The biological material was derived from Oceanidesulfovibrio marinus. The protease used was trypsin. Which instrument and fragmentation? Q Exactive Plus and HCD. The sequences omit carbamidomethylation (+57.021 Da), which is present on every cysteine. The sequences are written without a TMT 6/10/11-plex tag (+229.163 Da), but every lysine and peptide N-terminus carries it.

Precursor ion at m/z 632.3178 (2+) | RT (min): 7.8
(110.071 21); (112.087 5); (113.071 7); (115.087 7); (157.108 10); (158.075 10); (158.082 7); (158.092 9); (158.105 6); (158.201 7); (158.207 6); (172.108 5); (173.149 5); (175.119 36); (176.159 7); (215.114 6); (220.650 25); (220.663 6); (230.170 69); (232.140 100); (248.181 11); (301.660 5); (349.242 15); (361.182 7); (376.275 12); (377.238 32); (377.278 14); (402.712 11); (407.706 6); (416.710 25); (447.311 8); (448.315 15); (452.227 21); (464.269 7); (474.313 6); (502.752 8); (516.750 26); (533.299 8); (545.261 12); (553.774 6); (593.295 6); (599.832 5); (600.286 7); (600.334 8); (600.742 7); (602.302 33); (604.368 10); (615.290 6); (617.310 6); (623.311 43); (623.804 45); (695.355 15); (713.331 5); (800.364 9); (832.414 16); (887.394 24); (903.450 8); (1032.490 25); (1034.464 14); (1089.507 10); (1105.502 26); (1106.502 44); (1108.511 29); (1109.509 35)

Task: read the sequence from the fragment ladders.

The uncharged mass of the precursor at m/z 632.3178 (2+) is 1262.621 Da.

Series: y; read from: C-terminus; start: water plus a proton (19.018):
y1 175.119: +156.101 = R
y2 232.140: +57.021 = G
y3 361.182: +129.042 = E
y? 713.331: +352.149 = a gap, left open
y? 800.364: +87.033 = S
y? 887.394: +87.030 = S
From the final y ion to the full peptide (MH+): 376.23 = F with the terminal +229.16

The b ladder begins at 1.007 (a proton) and is read from the N-terminus:
b1 377.238: +376.231 = F with the terminal +229.16
b2 464.269: +87.031 = S
b? 695.355: +231.086 = a gap that could be A + C(+57.02)
b? 832.414: +137.059 = H
b? 903.450: +71.036 = A
b? 1032.490: +129.040 = E
b? 1089.507: +57.017 = G
Step from the last b ion to MH+ less water: 156.11 = R

b 695.355 plus y 713.331 differs from the neutral mass plus two protons by 144.05 = a gap that could be G + S

Sequence with mass gaps: FSS{144.05}HAEGR.

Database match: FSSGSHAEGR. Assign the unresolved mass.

144.05: GS, 144.053 by calculation
Its calculated mass is 1262.621 Da, and the precursor gives 1262.621.

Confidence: 99%
Peak assignments: {"110.07": "imm. H", "112.09": "imm. R-NH3", "157.11": "y1-H2O", "158.09": "y1-NH3", "175.12": "y1", "215.11": "y2-NH3", "230.17": "whole tag", "232.14": "y2", "349.24": "a1", "361.18": "y3", "377.24": "b1", "407.71": "b6-H2O 2+", "416.71": "b6 2+", "452.23": "b7 2+", "464.27": "b2", "516.75": "b8 2+", "545.26": "b9 2+", "623.31": "prec-H2O 2+", "623.80": "prec-NH3 2+", "695.36": "b5", "713.33": "y7", "800.36": "y8", "832.41": "b6", "887.39": "y9", "903.45": "b7", "1032.49": "b8", "1089.51": "b9"}